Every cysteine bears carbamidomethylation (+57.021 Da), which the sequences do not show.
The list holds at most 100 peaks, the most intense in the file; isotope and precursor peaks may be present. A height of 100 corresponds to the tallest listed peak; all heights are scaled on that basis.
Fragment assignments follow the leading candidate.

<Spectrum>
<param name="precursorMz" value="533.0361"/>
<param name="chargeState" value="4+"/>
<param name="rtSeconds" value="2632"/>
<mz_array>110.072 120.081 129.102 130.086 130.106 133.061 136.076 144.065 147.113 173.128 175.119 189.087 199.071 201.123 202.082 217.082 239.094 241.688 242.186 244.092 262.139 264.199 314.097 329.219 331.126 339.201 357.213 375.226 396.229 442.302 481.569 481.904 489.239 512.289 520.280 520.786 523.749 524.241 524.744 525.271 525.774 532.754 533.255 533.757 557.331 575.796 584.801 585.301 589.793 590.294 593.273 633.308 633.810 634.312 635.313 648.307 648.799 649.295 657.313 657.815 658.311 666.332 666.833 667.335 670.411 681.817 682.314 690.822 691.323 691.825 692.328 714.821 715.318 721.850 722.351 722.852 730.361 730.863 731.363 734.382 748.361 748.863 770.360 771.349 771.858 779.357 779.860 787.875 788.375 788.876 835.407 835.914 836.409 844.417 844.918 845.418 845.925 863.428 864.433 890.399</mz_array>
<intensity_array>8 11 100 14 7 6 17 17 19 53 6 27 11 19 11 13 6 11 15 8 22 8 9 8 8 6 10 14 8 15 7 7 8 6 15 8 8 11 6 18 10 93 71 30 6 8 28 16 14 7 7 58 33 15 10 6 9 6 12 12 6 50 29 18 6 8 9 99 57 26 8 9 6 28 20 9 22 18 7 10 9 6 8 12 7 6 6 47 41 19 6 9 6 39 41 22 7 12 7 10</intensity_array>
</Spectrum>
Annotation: 110.072 imm. H; 129.102 y1-18; 130.086 y1-17; 130.106 y1-18 M+1; 136.076 imm. Y; 147.113 y1; 242.186 b2; 262.139 y2; 329.219 b3; 357.213 y3-18; 375.226 y3; 442.302 b4; 520.280 y8^2+; 520.786 y8^2+ M+1; 575.796 y9-18^2+; 584.801 y9^2+; 585.301 y9^2+ M+1; 666.332 y10^2+; 666.833 y10^2+ M+1; 667.335 y10^2+ M+2; 670.411 b6; 721.850 y11-17^2+; 722.351 y11-17^2+ M+1; 722.852 y11-17^2+ M+2; 730.361 y11^2+; 730.863 y11^2+ M+1; 731.363 y11^2+ M+2; 770.360 y6; 779.357 y12-17^2+; 779.860 y12-17^2+ M+1; 787.875 y12^2+; 788.375 y12^2+ M+1; 788.876 y12^2+ M+2; 835.407 y13-18^2+; 835.914 y13-18^2+ M+1; 836.409 y13-18^2+ M+2; 844.417 y13^2+; 844.918 y13^2+ M+1; 845.418 y13^2+ M+2; 845.925 y13^2+ M+3
Putative IDs: {"LKSIIDQYELREEHLDK": "near certain, 99%"}
Elemental formula: C94H153N25O31
Calculated monoisotopic mass: 2128.1164 Da
Error: -0.5 ppm
Explained intensity: 44%
Protein's organism: Homo sapiens
Measured neutral mass: 2128.115 Da

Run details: Sample source (organism): Homo sapiens. The digestion used trypsin. For these spectra the fragmentation method was HCD.